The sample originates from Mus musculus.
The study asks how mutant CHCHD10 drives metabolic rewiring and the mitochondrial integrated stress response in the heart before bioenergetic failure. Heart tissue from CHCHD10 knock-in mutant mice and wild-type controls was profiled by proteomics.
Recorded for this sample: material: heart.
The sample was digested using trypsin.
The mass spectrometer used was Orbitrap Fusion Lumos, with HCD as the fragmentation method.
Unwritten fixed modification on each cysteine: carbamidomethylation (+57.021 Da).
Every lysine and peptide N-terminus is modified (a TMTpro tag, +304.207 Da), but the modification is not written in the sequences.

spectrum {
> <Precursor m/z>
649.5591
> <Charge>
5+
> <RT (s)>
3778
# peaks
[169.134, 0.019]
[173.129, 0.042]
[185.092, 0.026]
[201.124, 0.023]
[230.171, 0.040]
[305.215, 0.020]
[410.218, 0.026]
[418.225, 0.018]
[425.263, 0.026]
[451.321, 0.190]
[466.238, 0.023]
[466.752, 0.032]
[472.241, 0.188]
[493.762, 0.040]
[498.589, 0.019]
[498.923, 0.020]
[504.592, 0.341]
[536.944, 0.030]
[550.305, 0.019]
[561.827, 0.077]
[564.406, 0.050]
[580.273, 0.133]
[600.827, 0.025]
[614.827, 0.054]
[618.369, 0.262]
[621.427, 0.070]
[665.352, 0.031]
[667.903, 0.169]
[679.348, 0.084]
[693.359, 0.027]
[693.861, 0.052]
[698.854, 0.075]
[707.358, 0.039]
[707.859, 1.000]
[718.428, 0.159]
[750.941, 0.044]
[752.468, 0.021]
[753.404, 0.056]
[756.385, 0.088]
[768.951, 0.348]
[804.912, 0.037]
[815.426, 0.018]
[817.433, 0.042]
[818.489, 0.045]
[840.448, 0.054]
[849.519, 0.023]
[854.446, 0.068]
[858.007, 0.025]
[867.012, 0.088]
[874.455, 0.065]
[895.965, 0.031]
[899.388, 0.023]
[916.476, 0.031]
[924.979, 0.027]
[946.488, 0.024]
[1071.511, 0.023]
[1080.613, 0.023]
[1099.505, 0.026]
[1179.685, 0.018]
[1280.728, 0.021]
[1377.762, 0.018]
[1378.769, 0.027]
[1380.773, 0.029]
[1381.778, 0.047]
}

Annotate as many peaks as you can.
451.321 y1; 564.406 y2; 621.427 y3; 561.827 y7++; 618.369 y8++; 667.903 y9++; 718.428 y10++; 768.951 y11++; 818.489 y12++; 867.012 y13++; 580.273 b2; 693.359 b3; 493.762 b5++; 550.305 b6++; 614.827 b7++; 410.218 b7+++; 679.348 b8++; 707.859 b9++; 472.241 b9+++; 756.385 b10++; 504.592 b10+++; 804.912 b11++; 536.944 b11+++; 854.446 b12++; 858.007 y13-H2O++; 698.854 b9-H2O++; 895.965 b13-H2O++; 946.488 b14-H2O++; 173.129 VT-CO internal; 201.124 VT internal; 305.215 intact tag

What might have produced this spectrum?
- CDLHRLEEGPPVTTVLTREDGLK (prob. 99%)

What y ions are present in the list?
y1, y2, y3, y7, y8, y9, y10, y11, y12 and y13.